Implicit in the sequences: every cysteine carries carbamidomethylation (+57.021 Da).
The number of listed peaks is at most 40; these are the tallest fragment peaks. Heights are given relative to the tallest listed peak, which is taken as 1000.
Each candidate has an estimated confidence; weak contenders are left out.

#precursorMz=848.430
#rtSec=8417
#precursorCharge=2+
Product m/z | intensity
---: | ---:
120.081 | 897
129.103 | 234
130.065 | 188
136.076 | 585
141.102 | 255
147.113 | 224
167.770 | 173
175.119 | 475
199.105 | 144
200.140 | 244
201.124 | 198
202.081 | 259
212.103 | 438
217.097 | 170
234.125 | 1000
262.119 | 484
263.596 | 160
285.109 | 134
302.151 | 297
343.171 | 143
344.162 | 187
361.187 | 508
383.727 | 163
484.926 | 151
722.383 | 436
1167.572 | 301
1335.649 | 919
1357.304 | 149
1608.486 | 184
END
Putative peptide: NFVPAPNYASAFLER
P(correct): 90%
Formula: C79H114N20O22
Intensity explained: 56%
Cleavages seen: 5 of 14
Species: Proteus mirabilis
Residues whose order the peaks leave open: N1-F2, P4-A5, P6-A9, S10-E14
Ion assignments: 120.081: imm. F, 136.076: imm. Y, 175.119: y1, 212.103: internal-PN, 234.125: a2, 262.119: b2, 343.171: b3-18, 344.162: b3-17, 361.187: b3, 722.383: y6, 1167.572: y10

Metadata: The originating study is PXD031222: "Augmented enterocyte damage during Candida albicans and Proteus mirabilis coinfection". The study's record names Candida albicans and Proteus mirabilis HI4320. Conditions of this sample: strain: HI4320; medium: KBM cell culture medium; treatment: none (unconditioned medium); time: 5 h. Digestion: trypsin. The data come from Q Exactive HF.